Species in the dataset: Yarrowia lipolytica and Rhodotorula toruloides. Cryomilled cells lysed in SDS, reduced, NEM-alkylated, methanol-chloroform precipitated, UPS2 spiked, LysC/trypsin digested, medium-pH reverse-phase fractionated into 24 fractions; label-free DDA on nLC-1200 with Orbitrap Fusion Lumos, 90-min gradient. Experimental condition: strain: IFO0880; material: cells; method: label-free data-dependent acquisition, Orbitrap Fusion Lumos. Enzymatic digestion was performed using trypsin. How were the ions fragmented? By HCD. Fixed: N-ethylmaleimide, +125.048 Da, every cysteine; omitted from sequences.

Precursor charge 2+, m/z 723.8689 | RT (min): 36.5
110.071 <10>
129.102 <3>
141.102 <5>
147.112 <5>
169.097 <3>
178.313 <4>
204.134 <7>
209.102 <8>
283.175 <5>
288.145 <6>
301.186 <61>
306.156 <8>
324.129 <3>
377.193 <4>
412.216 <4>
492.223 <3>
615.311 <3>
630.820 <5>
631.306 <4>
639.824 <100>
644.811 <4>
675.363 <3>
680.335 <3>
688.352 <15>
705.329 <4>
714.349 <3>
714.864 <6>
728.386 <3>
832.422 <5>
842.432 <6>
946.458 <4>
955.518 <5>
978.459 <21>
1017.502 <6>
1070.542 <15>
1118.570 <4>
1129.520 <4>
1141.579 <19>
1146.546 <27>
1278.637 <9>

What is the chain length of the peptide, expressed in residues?
Number of residues: 14.

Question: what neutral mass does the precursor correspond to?
Neutral mass: 1445.723 Da; formula: (m/z − 1.00728) × 2.

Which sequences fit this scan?
APHADLNLNAEPGK
Certainty: 99%

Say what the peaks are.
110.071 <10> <Imm-H>
129.102 <3> <y1-H2O>
141.102 <5> <a2>
147.112 <5> <y1>
169.097 <3> <b2>
178.313 <4> <?>
204.134 <7> <y2>
209.102 <8> <int. HA>
283.175 <5> <y3-H2O>
288.145 <6> <b3-H2O>
301.186 <61> <y3>
306.156 <8> <b3>
324.129 <3> <int. HAD>
377.193 <4> <b4>
412.216 <4> <y4-H2O>
492.223 <3> <b5>
615.311 <3> <y6>
630.820 <5> <y12-H2O^2>
631.306 <4> <y12-NH3^2>
639.824 <100> <y12^2>
644.811 <4> <?>
675.363 <3> <?>
680.335 <3> <?>
688.352 <15> <y13^2>
705.329 <4> <?>
714.349 <3> <?>
714.864 <6> <parent-H2O^2>
728.386 <3> <y7>
832.422 <5> <b8>
842.432 <6> <y8>
946.458 <4> <b9>
955.518 <5> <y9>
978.459 <21> <?>
1017.502 <6> <b10>
1070.542 <15> <y10>
1118.570 <4> <?>
1129.520 <4> <b11-NH3>
1141.579 <19> <y11>
1146.546 <27> <b11>
1278.637 <9> <y12>

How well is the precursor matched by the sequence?
The expected m/z is 723.8704, making the error -2.1 ppm.